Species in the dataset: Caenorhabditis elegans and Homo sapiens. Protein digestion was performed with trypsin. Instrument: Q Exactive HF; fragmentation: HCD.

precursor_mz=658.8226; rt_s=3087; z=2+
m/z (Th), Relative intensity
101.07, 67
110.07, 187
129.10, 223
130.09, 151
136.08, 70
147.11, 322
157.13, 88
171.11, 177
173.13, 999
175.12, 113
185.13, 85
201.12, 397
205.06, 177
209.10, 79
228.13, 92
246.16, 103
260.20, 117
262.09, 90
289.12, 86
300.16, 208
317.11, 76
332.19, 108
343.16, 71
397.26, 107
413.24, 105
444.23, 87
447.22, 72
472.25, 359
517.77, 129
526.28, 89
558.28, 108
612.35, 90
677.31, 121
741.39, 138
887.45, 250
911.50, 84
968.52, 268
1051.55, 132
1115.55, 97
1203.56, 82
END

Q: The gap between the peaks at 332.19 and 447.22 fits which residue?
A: The spacing comes out at 115.03. That corresponds to aspartate (D), residue mass 115.03.

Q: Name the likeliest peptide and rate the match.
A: LGGDSPLTEDGQK 0.99

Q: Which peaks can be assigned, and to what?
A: 147.11 y1, 332.19 y3, 447.22 y4, 677.31 y6, 887.45 y8, 1203.56 y12, 171.11 b2, 228.13 b3, 343.16 b4, 129.10 y1-H2O, 130.09 y1-NH3, 317.11 int(GGDS), 101.07 immonium Q

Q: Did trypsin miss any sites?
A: Zero.

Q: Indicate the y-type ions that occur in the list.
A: y1, y3, y4, y6, y8 and y12.

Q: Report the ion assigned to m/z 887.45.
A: m/z 887.45: y8, the last 8 residues (PLTEDGQK), charge 1+.